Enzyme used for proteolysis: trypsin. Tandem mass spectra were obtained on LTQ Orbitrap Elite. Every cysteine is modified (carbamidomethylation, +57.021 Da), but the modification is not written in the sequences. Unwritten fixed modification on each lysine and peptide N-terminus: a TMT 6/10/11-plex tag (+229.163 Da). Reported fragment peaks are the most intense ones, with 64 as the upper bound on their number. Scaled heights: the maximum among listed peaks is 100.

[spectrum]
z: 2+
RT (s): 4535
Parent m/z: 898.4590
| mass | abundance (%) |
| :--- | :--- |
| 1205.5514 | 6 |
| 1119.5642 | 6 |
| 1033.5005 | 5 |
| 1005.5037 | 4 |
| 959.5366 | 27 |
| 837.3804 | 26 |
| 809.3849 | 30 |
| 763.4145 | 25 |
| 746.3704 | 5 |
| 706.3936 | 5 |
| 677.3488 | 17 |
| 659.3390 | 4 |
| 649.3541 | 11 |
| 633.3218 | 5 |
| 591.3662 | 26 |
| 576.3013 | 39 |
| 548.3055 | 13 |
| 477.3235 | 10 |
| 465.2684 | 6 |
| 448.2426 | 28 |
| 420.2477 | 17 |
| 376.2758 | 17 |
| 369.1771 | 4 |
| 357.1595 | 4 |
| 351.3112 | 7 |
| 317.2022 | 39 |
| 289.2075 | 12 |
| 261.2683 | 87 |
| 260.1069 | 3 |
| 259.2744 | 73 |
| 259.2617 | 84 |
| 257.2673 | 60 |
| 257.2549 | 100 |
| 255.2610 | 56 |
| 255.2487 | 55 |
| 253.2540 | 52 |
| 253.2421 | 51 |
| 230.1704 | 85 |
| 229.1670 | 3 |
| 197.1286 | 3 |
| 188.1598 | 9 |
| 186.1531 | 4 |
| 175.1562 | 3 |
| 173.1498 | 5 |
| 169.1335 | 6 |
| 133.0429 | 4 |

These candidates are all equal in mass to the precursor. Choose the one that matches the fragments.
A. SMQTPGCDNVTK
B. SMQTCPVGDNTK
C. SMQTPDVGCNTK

Candidate B, SMQTCPVGDNTK. Matched b and y fragment ions: 7 for A, 14 for B and 9 for C.

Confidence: 99%
Peak assignments: 376.2758: y1, 477.3235: y2, 591.3662: y3, 706.3936: y4, 763.4145: y5, 959.5366: y7, 1119.5642: y8, 317.2022: b1, 448.2426: b2, 576.3013: b3, 677.3488: b4, 837.3804: b5, 1033.5005: b7, 1205.5514: b9, 659.3390: b4-H2O, 289.2075: a1, 420.2477: a2, 548.3055: a3, 649.3541: a4, 809.3849: a5, 1005.5037: a7, 357.1595: int. CPV, 369.1771: int. PVGD, 133.0429: imm(C(cam)), 230.1704: intact tag